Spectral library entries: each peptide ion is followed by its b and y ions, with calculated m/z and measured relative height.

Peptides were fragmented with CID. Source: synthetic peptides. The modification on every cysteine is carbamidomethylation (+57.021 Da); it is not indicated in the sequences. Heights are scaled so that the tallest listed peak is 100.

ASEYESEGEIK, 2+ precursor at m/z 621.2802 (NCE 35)
260.197 19.7 <y2>; 288.119 10.1 <b3>; 288.155 10.1 <y5(2+)>; 389.239 7.2 <y3>
396.193 2.4 <y7(2+)>; 446.261 42.7 <y4>; 451.182 19.1 <b4>; 477.724 0.9 <y8(2+)>
542.246 33.9 <y9(2+)>; 575.304 23.7 <y5>; 580.225 30.3 <b5>; 585.762 23.8 <y10(2+)>
662.336 100.0 <y6>; 667.257 6.9 <b6>; 791.378 76.0 <y7>; 796.300 11.7 <b7>
853.321 5.8 <b8>; 954.441 94.0 <y8>; 982.364 20.9 <b9>; 1083.484 25.1 <y9>
1095.448 24.3 <b10>; 1170.516 1.2 <y10>

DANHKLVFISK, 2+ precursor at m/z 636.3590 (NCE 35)
187.071 0.5 <b2>; 234.145 29.0 <y2>; 297.186 0.7 <y5(2+)>; 301.114 2.0 <b3>
340.180 0.8 <b6(2+)>; 347.229 16.1 <y3>; 438.173 18.2 <b4>; 463.248 5.8 <b8(2+)>
486.305 41.2 <y8(2+)>; 494.297 47.0 <y4>; 519.790 12.8 <b9(2+)>; 543.327 47.8 <y9(2+)>
563.306 21.1 <b10(2+)>; 566.268 19.8 <b5>; 578.846 100.0 <y10(2+)>; 593.366 35.4 <y5>
679.352 13.9 <b6>; 706.450 48.7 <y6>; 778.421 36.2 <b7>; 834.545 54.1 <y7>
925.489 22.0 <b8>; 971.604 17.7 <y8>; 1038.573 56.9 <b9>; 1085.647 2.2 <y9>
1125.605 17.1 <b10>

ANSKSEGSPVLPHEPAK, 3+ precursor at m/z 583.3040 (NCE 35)
186.087 1.5 <b2>; 201.111 0.1 <b4(2+)>; 218.150 0.7 <y2>; 273.119 0.9 <b3>
291.156 5.8 <y5(2+)>; 309.148 0.3 <b6(2+)>; 315.203 9.6 <y3>; 337.659 0.2 <b7(2+)>
339.682 25.1 <y6(2+)>; 381.175 0.9 <b8(2+)>; 396.224 11.1 <y7(2+)>; 401.214 0.6 <b4>
429.701 8.3 <b9(2+)>; 444.245 3.9 <y4>; 479.235 9.6 <b10(2+)>; 488.246 0.9 <b5>
494.285 27.4 <y9(2+)>; 535.777 5.7 <b11(2+)>; 537.801 1.6 <y10(2+)>; 566.311 4.0 <y11(2+)>
584.304 0.2 <b12(2+)>; 617.289 2.6 <b6>; 630.833 0.9 <y12(2+)>; 652.833 4.1 <b13(2+)>
674.310 9.1 <b7>; 674.349 9.1 <y13(2+)>; 678.357 100.0 <y6>; 717.355 14.4 <b14(2+)>
738.396 3.9 <y14(2+)>; 761.342 17.4 <b8>; 765.881 0.3 <b15(2+)>; 781.912 5.1 <y15(2+)>
791.441 18.8 <y7>; 801.400 9.2 <b16(2+)>; 838.934 0.4 <y16(2+)>; 858.395 0.1 <b9>
890.509 4.0 <y8>; 957.464 26.3 <b10>; 987.562 3.5 <y9>; 1070.548 8.6 <b11>
1074.594 0.1 <y10>; 1131.616 0.2 <y11>; 1260.658 0.1 <y12>; 1304.659 0.1 <b13>
1347.690 0.1 <y13>

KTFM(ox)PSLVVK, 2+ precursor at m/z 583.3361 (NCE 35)
230.150 5.4 <b2>; 246.181 22.5 <y2>; 273.186 0.3 <y5(2+)>; 311.157 0.1 <b5(2+)>
345.250 6.5 <y3>; 354.673 0.3 <b6(2+)>; 377.218 2.7 <b3>; 395.231 3.3 <y7(2+)>
411.215 1.7 <b7(2+)>; 458.334 4.0 <y4>; 468.765 4.7 <y8(2+)>; 510.283 4.4 <b9(2+)>
519.289 10.4 <y9(2+)>; 524.254 12.5 <b4>; 545.366 2.3 <y5>; 621.307 0.9 <b5>
642.419 74.0 <y6>; 708.339 2.3 <b6>; 789.454 27.2 <y7>; 821.423 20.3 <b7>
920.491 74.7 <b8>; 936.522 55.1 <y8>; 1019.559 78.1 <b9>; 1037.570 100.0 <y9>

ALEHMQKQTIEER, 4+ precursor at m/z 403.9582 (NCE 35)
175.119 1.0 <y1>; 185.128 7.7 <b2>; 217.106 0.6 <y3(2+)>; 226.119 0.3 <b4(2+)>
273.648 0.4 <y4(2+)>; 280.146 0.1 <b7(3+)>; 291.639 0.3 <b5(2+)>; 304.162 3.6 <y2>
314.171 0.3 <b3>; 322.832 0.2 <b8(3+)>; 324.172 0.4 <y5(2+)>; 344.521 0.1 <y8(3+)>
356.515 2.6 <b9(3+)>; 388.201 6.8 <y6(2+)>; 388.201 6.8 <y9(3+)>; 394.210 6.1 <b10(3+)>
433.204 22.0 <y3>; 433.887 8.2 <y10(3+)>; 437.224 0.8 <b11(3+)>; 451.230 1.3 <b4>
452.248 1.3 <y7(2+)>; 476.902 100.0 <y11(3+)>; 480.238 0.5 <b12(3+)>; 483.745 0.7 <b8(2+)>
514.596 19.7 <y12(3+)>; 516.278 0.8 <y8(2+)>; 534.269 11.3 <b9(2+)>; 546.288 1.2 <y4>
581.798 2.4 <y9(2+)>; 582.270 2.3 <b5>; 590.811 1.5 <b10(2+)>; 647.336 0.8 <y5>
650.327 0.5 <y10(2+)>; 655.332 0.1 <b11(2+)>; 710.329 0.5 <b6>; 714.849 0.1 <y11(2+)>
775.394 0.2 <y6>; 838.424 0.1 <b7>

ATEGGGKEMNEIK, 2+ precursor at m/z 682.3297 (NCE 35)
260.197 38.0 <y2>; 301.151 1.2 <b7(2+)>; 302.135 0.6 <b3>; 359.156 1.7 <b4>
389.239 4.1 <y3>; 416.178 3.2 <b5>; 431.192 0.4 <b9(2+)>; 446.234 1.2 <y7(2+)>
473.199 6.5 <b6>; 474.745 4.4 <y8(2+)>; 488.214 4.6 <b10(2+)>; 503.255 22.6 <y9(2+)>
503.282 22.6 <y4>; 531.766 100.0 <y10(2+)>; 552.735 20.0 <b11(2+)>; 596.287 73.5 <y11(2+)>
601.294 15.5 <b7>; 609.277 7.6 <b12(2+)>; 634.323 31.3 <y5>; 646.811 53.3 <y12(2+)>
730.337 14.6 <b8>; 763.365 44.8 <y6>; 861.377 13.3 <b9>; 891.460 15.1 <y7>
948.482 21.5 <y8>; 975.420 10.4 <b10>; 1005.503 24.4 <y9>; 1062.525 46.5 <y10>
1104.463 99.7 <b11>; 1191.567 18.3 <y11>; 1217.547 47.5 <b12>